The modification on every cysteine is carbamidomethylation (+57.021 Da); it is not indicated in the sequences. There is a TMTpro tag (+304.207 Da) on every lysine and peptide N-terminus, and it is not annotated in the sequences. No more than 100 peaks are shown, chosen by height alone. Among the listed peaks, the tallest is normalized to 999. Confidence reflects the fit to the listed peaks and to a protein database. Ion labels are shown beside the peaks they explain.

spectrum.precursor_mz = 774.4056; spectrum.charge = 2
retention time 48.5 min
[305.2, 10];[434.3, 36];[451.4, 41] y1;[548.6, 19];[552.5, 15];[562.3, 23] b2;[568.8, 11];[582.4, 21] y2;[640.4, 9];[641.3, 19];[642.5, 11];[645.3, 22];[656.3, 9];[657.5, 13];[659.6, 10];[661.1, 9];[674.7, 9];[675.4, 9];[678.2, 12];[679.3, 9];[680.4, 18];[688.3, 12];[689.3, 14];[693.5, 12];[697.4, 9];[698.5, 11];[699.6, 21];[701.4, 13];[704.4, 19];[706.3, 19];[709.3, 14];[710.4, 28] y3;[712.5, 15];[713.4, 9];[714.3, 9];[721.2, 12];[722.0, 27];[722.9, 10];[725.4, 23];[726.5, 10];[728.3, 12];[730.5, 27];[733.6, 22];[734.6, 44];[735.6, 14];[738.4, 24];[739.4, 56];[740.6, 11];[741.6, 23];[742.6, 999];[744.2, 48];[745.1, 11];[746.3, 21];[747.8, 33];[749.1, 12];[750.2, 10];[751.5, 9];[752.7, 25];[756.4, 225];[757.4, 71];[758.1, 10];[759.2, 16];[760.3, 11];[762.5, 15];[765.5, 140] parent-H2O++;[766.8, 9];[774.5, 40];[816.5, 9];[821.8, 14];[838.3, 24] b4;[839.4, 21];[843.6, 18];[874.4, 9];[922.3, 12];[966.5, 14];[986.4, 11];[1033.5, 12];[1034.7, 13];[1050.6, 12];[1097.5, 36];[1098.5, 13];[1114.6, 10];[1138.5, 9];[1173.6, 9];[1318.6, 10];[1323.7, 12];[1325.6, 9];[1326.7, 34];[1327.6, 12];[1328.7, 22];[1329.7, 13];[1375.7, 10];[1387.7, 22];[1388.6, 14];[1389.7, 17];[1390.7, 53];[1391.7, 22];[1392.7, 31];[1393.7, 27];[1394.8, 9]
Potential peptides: {"EQM[Oxidation]EQMK": "good, 90%"}
Calculated mass: 1546.7980 Da | Error: -0.9 ppm | Intensity explained: 9% | Bonds covered: 4 of 6 | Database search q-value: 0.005 | Species: Homo sapiens

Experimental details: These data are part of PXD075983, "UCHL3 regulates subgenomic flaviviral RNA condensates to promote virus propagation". Organism: Homo sapiens. Sample details: strain: HEK293; material: streptavidin pulldown of cell lysate; extract: biotinylated proteins (BASU proximity labelling, streptavidin enrichment); mixed conditions: ZIKV sfRNA-BoxB or control RNA motif, Zika virus or mock infection. For digestion, trypsin was used. The instrument was Q Exactive HF, and the fragmentation method was CID. Expect fragment mass errors of up to 0.5 m/z.